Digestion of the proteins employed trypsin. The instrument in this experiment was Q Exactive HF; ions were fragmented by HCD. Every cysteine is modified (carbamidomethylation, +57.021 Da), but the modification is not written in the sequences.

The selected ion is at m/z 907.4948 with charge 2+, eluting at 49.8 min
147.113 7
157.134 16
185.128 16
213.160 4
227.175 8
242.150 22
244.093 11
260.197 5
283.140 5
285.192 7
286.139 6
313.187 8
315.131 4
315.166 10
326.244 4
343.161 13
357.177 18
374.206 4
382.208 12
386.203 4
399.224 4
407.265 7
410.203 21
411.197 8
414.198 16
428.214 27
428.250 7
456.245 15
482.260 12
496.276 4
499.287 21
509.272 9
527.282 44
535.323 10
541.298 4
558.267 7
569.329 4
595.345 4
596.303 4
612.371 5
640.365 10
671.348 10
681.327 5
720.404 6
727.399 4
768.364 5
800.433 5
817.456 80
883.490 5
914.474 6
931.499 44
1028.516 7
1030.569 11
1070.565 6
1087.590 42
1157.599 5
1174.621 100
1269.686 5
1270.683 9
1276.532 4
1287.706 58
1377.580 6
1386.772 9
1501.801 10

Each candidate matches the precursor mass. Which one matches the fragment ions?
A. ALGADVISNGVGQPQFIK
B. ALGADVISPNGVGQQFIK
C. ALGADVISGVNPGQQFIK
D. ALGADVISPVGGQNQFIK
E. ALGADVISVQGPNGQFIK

Option C: ALGADVISGVNPGQQFIK. How many b and y ions does each candidate match? 17 for A, 17 for B, 21 for C, 16 for D and 16 for E.

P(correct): 99%
Peaks accounted for: y1+ 147.113, y2+ 260.197, y3+ 407.265, y4+ 535.323, y6+ 720.404, y7+ 817.456, y8+ 931.499, y9+ 1030.569, y10+ 1087.590, y11+ 1174.621, y12+ 1287.706, y13+ 1386.772, y14+ 1501.801, b2+ 185.128, b3+ 242.150, b4+ 313.187, b5+ 428.214, b6+ 527.282, b7+ 640.365, b8+ 727.399, b10+ 883.490, y7-NH3+ 800.433, y8-NH3+ 914.474, y10-NH3+ 1070.565, y11-NH3+ 1157.599, y12-H2O+ 1269.686, y12-NH3+ 1270.683, b5-H2O+ 410.203, b6-H2O+ 509.272, a2+ 157.134, a4+ 285.192, a6+ 499.287, a7+ 612.371, internal-VI 213.160, internal-GAD 244.093, internal-PGQ 283.140, internal-ADV 286.139, internal-GADV 343.161, internal-LGAD 357.177, internal-ADVI 399.224, internal-PGQQ 411.197, internal-PGQQF 558.267, internal-PGQQFI 671.348